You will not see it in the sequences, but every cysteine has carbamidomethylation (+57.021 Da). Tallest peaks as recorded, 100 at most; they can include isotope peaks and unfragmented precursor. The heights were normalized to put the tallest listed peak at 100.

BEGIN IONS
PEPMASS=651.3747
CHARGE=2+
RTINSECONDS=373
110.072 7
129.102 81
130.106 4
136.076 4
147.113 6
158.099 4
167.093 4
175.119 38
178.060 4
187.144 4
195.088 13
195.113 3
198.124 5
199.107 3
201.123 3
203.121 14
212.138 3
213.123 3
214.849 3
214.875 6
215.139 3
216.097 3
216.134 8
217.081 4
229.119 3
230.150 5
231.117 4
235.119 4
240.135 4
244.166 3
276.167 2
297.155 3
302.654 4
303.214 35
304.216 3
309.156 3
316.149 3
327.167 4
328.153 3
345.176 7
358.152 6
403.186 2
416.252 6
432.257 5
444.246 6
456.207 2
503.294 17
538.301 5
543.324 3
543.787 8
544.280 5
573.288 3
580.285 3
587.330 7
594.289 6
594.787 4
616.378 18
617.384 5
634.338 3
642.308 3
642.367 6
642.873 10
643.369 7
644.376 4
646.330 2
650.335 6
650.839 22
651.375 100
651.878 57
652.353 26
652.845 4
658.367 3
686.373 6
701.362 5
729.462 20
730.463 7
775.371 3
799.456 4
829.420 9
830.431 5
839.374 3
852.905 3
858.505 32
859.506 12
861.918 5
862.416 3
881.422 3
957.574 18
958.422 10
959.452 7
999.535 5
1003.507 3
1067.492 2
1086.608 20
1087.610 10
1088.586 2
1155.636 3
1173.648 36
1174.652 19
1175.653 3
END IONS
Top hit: KSEVELIAEKR
P(correct): 99%
PTMs: none
Elemental formula: C56H100N16O19
Calculated mass: 1300.7351 Da
Mass error: -0.2 ppm
Share of listed intensity explained: 59%
Bonds covered: 10 of 10
Protein: malate dehydrogenase (NADP(+)) (LOC100837587, I1I014)
Organism: Brachypodium distachyon
Observed mass: 1300.735 Da
Labelled peaks: [(175.119, "y1"), (198.124, "b2-H2O"), (199.107, "b2-NH3"), (201.123, "EV-CO internal"), (216.134, "b2"), (217.081, "SE internal"), (229.119, "EV internal"), (303.214, "y2"), (304.216, "y2 13C"), (316.149, "SEV internal"), (327.167, "b3-H2O"), (328.153, "b3-NH3"), (345.176, "b3"), (416.252, "a4"), (432.257, "y3"), (444.246, "b4"), (503.294, "y4"), (573.288, "b5"), (587.330, "y10 2+"), (616.378, "y5"), (617.384, "y5 13C"), (642.367, "p-H2O 2+"), (642.873, "p-H2O 2+ 13C"), (643.369, "p-H2O 2+ 13C2"), (651.375, "p 2+"), (651.878, "p 2+ 13C"), (686.373, "b6"), (729.462, "y6"), (730.463, "y6 13C"), (799.456, "b7"), (858.505, "y7"), (859.506, "y7 13C"), (957.574, "y8"), (999.535, "b9"), (1086.608, "y9"), (1087.610, "y9 13C"), (1155.636, "y10-H2O"), (1173.648, "y10"), (1174.652, "y10 13C"), (1175.653, "y10 13C2")]

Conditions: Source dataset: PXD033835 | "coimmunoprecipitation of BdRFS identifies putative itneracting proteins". organism=Brachypodium distachyon. Sample conditions: material: leaf; health: healthy; extract: co-immunoprecipitation eluate, in-gel trypsin digest. Proteins were cut into peptides with trypsin. Run on Q Exactive HF, fragmented with HCD.